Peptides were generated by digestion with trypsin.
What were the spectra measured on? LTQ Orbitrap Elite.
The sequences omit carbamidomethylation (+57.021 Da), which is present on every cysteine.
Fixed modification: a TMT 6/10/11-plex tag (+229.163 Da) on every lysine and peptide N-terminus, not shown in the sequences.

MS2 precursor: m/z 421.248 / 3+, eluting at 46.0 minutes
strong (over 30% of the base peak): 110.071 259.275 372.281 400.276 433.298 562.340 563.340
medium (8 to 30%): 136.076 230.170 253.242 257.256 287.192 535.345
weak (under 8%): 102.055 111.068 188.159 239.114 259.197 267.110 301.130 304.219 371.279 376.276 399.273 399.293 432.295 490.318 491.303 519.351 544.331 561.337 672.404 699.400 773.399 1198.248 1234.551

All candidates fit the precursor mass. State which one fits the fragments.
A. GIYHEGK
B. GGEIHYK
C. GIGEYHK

Pick A, GIYHEGK.

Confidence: 0.99
What each peak is: immonium E 102.055 | immonium H 110.071 | immonium Y 136.076 | tag ion 230.170 | HE-CO internal 239.114 | a1 259.197 | HE internal 267.110 | b1 287.192 | YH internal 301.130 | a2 372.281 | y1 376.276 | b2 400.276 | y2 433.298 | a3 535.345 | y3-H2O 544.331 | y3 562.340 | b3 563.340 | y4 699.400